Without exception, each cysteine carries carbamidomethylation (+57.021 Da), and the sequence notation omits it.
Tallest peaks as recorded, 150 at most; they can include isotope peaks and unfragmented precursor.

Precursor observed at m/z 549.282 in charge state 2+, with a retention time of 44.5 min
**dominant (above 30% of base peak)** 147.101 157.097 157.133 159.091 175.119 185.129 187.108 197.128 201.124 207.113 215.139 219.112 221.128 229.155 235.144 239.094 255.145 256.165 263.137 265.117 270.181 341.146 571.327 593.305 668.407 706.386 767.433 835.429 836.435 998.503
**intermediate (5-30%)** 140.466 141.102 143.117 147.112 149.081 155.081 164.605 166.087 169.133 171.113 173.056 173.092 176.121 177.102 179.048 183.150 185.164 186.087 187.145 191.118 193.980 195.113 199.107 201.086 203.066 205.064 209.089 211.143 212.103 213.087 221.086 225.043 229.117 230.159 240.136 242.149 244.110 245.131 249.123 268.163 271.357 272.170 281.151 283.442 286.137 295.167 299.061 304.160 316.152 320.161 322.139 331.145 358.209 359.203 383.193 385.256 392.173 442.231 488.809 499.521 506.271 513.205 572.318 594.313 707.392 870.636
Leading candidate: VYELSFSPR [90%]
Mods: none
Elemental formula: C51H76N12O15
Theoretical neutral mass: 1096.5553 Da
Explained intensity: 25%
Bond coverage: 8 of 8
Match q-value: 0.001
Protein: Eukaryotic translation initiation factor 2A (MMYC01_201328, A0A175WFX9)
Position in protein: 76-84
Taxon: Madurella mycetomatis
Residues the ladder does not order: none
Peaks accounted for: y1 (175.119) | y1 13C (176.121) | a2 (235.144) | b2-H2O (245.131) | y2-NH3 (255.145) | b2 (263.137) | y2 (272.170) | int SFS (322.139) | y3 (359.203) | y4 (506.271) | y5 (593.305) | y5 13C (594.313) | y6 (706.386) | y6 13C (707.392) | y7 (835.429) | y7 13C (836.435) | y8 (998.503)

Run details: Species sampled: Madurella mycetomatis. Sample details: strain: MM55; material: mycelia; treatment: iron limitation; time: 7 days; medium: iron-deplete yeast nitrogen base with glucose and glutamine, pH 6.5; extract: SDS lysate, FASP tryptic digest. The protease used was trypsin. Spectra were acquired by HCD fragmentation; the instrument was Q Exactive.